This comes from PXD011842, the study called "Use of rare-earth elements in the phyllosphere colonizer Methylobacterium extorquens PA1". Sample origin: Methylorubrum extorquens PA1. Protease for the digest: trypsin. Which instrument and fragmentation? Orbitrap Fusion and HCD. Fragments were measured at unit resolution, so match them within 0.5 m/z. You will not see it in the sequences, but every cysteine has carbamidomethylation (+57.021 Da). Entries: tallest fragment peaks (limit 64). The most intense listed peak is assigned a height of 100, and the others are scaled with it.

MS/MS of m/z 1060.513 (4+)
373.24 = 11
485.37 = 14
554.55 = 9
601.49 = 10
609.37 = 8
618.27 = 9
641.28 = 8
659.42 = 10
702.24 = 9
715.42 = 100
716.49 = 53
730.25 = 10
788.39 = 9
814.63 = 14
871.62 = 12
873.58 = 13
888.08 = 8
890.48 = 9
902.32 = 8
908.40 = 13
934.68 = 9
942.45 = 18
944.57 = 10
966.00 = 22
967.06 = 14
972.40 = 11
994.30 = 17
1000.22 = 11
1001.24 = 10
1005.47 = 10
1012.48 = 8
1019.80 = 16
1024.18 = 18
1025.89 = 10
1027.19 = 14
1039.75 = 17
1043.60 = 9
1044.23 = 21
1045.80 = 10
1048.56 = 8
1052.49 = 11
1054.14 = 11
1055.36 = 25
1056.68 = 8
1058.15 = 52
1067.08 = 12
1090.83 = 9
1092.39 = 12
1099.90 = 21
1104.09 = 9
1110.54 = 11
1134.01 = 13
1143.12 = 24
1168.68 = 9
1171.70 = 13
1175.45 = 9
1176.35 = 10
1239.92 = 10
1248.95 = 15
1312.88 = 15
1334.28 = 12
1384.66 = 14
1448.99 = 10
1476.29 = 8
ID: VGPFEEAAACSVATLEESTEMHLHAVETALDEVPSVAVSR, 0.90
Bond coverage: 8 of 39
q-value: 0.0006
Organism: Methylorubrum extorquens
Precursor neutral mass: 4238.023 Da
Fragment annotation: 618.27 [y6], 641.28 [b6-H2O], 659.42 [b6], 715.42 [y7], 716.49 [y7 M+1], 730.25 [b7], 814.63 [y8], 890.48 [y17^2+ or b25^3+], 1171.70 [y11], 1239.92 [y23^2+], 1448.99 [b27^2+]